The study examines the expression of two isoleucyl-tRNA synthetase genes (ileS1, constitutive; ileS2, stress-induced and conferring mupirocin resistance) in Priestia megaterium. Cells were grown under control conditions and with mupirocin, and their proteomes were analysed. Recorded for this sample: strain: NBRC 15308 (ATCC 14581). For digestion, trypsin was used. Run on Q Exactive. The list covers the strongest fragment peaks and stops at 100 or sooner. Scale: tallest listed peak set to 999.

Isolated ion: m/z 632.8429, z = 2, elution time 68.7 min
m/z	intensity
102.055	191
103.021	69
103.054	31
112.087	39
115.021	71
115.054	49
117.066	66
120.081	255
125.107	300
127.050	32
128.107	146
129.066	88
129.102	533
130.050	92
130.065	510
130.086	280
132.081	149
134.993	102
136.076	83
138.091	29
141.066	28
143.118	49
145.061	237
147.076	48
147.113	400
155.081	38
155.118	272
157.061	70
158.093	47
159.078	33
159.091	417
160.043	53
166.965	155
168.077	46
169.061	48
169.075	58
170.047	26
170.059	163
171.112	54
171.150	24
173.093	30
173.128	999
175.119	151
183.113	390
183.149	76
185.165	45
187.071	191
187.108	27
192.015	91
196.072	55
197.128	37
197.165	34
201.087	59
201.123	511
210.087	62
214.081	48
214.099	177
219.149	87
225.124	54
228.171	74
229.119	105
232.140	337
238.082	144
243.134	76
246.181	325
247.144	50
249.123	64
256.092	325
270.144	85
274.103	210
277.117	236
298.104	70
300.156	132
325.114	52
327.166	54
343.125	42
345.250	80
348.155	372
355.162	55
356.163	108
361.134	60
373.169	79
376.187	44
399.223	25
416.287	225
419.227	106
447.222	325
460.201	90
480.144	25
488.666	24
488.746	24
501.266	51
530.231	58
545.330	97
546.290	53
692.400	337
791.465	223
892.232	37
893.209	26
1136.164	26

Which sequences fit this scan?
{"LSSGEVFEAVVK": "99%"}

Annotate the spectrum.
102.055 Imm-E
120.081 Imm-F
129.102 y1-H2O
130.086 y1-NH3
147.113 y1
173.128 a2
183.113 b2-H2O
201.123 b2
228.171 y2-H2O
246.181 y2
256.092 int SGE-H2O
270.144 b3-H2O
274.103 int SGE
300.156 int EAV
327.166 b4-H2O
345.250 y3
348.155 int FEA
361.134 int SSGE
373.169 int SGEV
376.187 int EVF
399.223 int EAVV
416.287 y4
447.222 int VFEA
545.330 y5
692.400 y6
791.465 y7

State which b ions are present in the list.
b2.

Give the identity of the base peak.
Assignment for m/z 173.128: a2, i.e. the first 2 residues (LS), charge 1+, minus CO.